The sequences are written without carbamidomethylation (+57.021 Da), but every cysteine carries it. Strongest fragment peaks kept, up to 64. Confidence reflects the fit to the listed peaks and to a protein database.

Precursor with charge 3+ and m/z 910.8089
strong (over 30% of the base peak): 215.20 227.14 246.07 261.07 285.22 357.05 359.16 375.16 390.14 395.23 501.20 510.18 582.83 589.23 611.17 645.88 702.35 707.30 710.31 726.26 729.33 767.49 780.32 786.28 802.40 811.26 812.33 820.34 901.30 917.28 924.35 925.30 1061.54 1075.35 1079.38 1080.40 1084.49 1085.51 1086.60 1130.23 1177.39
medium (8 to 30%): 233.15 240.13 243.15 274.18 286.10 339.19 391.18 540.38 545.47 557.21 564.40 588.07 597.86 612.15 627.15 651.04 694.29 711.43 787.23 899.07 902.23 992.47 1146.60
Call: ILEDVHLGDSIAVNGICLTVTDFTK
ID confidence: high
Mods: only the fixed ones; Molecular formula: C120H196N30O40S; Theoretical neutral mass: 2729.3946 Da; Precursor mass error: +3.8 ppm; Intensity explained: 37%; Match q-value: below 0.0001; Observed mass: 2729.405 Da; Stretches of unproven order: E3-H6, G8-D9, I11-G15, F23-K25
Peak identities: 227.14: b2, 395.23: y3, 510.18: y4, 540.38: b10^2+, 611.17: y5, 612.15: y5 iso1, 707.30: b6, 710.31: y6, 711.43: y6 iso1, 767.49: b15^2+, 811.26: y7, 820.34: b7, 924.35: y8, 925.30: y8 iso1, 992.47: b9, 1079.38: b10, 1080.40: b10 iso1, 1084.49: y9, 1085.51: y9 iso1

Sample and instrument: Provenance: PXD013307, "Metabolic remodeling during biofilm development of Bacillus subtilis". The sample material stems from Bacillus subtilis subsp. subtilis NCIB 3610 = ATCC 6051 = DSM 10. Sample details: strain: NCIB 3610; material: pellicle biofilm cells; time: 28 h. The proteins were cleaved with trypsin. Fragmentation was done with HCD. Fragment masses are of low resolution, good to about 0.5 m/z.